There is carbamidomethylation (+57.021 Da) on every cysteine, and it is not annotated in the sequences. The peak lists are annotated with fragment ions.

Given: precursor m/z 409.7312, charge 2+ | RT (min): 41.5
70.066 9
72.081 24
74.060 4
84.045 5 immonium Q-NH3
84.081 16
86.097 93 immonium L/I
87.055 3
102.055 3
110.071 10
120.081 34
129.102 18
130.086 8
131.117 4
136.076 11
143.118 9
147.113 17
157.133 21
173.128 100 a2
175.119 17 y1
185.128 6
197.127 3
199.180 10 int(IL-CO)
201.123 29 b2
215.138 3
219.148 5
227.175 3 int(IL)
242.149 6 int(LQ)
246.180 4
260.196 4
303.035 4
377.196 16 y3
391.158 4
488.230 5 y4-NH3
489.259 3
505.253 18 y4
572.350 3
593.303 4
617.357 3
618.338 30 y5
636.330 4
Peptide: SILQAMR (0.95)
Bond coverage: 4 of 6
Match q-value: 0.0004
Taxon: Nasonia vitripennis
Precursor neutral mass: 817.448 Da

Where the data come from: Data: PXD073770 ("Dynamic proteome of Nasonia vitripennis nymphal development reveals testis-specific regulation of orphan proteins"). Material from Nasonia vitripennis was analysed. Digestion: trypsin. Which instrument? Q Exactive HF.